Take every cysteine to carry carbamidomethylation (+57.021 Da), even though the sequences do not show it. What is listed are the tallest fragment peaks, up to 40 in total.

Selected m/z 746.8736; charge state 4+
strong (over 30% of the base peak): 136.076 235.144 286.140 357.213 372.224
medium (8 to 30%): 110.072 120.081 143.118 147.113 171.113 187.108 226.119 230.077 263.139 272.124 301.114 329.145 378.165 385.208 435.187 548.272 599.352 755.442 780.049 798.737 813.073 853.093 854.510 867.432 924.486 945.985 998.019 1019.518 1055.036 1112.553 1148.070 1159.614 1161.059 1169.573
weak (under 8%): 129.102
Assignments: y1 +K = 147.113; y3 +PQ = 372.224; y5 +NL = 599.352; y7 +GV = 755.442; y8 +V = 854.510; y11 +SSM = 1159.614; y18++ = 945.985; y19++ +F = 1019.518; y20++ +A = 1055.036; y21++ +D = 1112.553; y22++ +N = 1169.573; y22+++ = 780.049; y23+++ +V = 813.073; y24+++ +Y = 867.432; b2 +LG = 171.113; b3 +D = 286.140; b4 +V = 385.208; b5 +Y = 548.272; y1-H2O = 129.102; y22-NH3++ = 1161.059; a2 = 143.118; a4 = 357.213; int. PQ = 226.119; int. ND = 230.077; int. VY-CO = 235.144; int. VY = 263.139; int. GDV = 272.124; int. NDA = 301.114; int. VND = 329.145; int. DVY = 378.165; int. GDVY = 435.187; H immonium = 110.072; F immonium = 120.081; Y immonium = 136.076
Possible sequences:
#1 LGDVYVNDAFGTAHR(+0.98)AHSSMVGVNLPQK [likely]
#2 LGDVYVN(+0.98)DAFGTAHRAHSSMVGVNLPQK [long shot]
The site of the modification is ambiguous.

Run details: Source species: Homo sapiens. Sample details: material: saliva; clinical group: healthy; fraction: 8. The sample was digested using trypsin. Frag. method: HCD.